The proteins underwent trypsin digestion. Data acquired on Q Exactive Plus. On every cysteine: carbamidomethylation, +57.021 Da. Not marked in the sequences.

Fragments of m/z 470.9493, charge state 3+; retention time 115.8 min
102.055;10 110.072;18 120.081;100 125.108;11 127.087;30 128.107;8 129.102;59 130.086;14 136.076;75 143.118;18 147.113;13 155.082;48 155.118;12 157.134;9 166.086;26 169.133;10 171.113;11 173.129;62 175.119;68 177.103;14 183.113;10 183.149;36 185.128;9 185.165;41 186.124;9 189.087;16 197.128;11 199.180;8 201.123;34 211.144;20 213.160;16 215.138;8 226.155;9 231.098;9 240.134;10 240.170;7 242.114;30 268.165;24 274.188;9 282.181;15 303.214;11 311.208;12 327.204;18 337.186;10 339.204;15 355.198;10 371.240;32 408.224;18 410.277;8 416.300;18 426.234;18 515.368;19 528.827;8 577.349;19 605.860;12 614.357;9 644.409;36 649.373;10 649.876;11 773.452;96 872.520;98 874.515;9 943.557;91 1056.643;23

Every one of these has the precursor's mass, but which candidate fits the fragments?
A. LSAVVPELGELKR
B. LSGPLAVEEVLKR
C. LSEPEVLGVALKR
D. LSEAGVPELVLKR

B
b and y ions matched in the spectrum: 6 for A, 15 for B, 6 for C and 7 for D.

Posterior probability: 0.99
Matched peaks: y7 872.520, y6 773.452, y8 943.557, y1 175.119, a2 173.129, int(GP) 155.082, int(VL-CO) 185.165, int(PL-CO) 183.149, y5 644.409, b2 201.123, int(SGP) 242.114, int(GP-CO) 127.087, int(GPL) 268.165, y9 1056.643, int(PL) 211.144, y4 515.368, y10^2+ 577.349, y3 416.300, int(AV-CO) 143.118, a4 327.204, int(VL) 213.160, int(GPLA) 339.204, int(PLA) 282.181, y11^2+ 605.860, y2 303.214, y12^2+ isotope 649.876, int(AV) 171.113, b2-H2O 183.113, imm E 102.055, b4-H2O 337.186, b3-H2O 240.134, y12^2+ 649.373, b4 355.198, int(LA-CO) 157.134, int(LA) 185.128, y9^2+ 528.827